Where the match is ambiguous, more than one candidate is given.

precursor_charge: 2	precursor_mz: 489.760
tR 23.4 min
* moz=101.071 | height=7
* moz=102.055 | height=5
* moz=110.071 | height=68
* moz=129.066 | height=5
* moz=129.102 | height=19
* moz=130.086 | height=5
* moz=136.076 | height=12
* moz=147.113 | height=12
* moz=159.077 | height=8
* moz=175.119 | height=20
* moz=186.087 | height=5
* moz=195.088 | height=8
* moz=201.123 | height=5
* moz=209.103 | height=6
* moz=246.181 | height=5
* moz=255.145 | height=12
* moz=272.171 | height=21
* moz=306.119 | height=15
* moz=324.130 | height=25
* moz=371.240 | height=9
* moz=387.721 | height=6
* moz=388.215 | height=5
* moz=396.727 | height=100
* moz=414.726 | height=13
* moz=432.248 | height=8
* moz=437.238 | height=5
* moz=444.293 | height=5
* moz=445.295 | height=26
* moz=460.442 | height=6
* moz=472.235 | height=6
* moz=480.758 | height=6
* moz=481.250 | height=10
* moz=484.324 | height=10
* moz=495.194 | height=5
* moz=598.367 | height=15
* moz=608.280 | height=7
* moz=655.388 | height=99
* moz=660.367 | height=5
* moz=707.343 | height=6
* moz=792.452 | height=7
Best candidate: DAHGNLVPR [0.99]
Calculated monoisotopic mass: 977.5043 Da; Explained intensity: 76%; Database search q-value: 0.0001; Observed mass: 977.505 Da; Order taken from the database: none
Fragment annotation: 110.071 [imm H] | 159.077 [a2] | 175.119 [y1] | 195.088 [int(HG)] | 209.103 [int(AH)] | 255.145 [y2-NH3] | 272.171 [y2] | 306.119 [b3-H2O] | 324.130 [b3] | 371.240 [y3] | 388.215 [y7-NH3^2] | 396.727 [y7^2] | 432.248 [y8^2] | 480.758 [parent-H2O^2] | 481.250 [parent-NH3^2] | 484.324 [y4] | 495.194 [b5] | 598.367 [y5] | 608.280 [b6] | 655.388 [y6] | 707.343 [b7] | 792.452 [y7]

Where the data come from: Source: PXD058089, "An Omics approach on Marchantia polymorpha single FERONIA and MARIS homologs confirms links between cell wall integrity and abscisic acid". Sampled organism(s): Marchantia polymorpha. Experimental condition: run type: fraction series; material: thallus with rhizoids; pooled conditions: Tak-1, Tak-2, Mpfer-1, Mpmri-1; extract: strong cation exchange fractionation; fraction: SCX fraction 7. The proteins underwent trypsin digestion. Note that the data were acquired on Q Exactive Plus with HCD fragmentation.